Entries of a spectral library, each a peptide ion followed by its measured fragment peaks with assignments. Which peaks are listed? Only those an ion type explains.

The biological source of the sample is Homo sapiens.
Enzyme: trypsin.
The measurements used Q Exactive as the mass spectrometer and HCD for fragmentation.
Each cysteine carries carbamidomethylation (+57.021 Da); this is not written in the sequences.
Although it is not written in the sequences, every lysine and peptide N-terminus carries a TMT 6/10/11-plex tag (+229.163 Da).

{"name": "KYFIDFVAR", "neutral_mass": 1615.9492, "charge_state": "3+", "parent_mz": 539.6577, "peaks": {"120.081": [54, "immonium F"],"158.092": [15, "y1-NH3"],"175.119": [45, "y1"],"229.130": [9, "y2-NH3"],"230.170": [70, "whole tag"],"294.218": [12, "b1(2+)"],"449.282": [15, "b3(2+)"],"492.292": [48, "y4"],"563.340": [100, "b5(2+)"],"607.319": [9, "y5"],"636.874": [20, "b6(2+)"],"1030.534": [11, "y8"]}}
Reliability: 0.99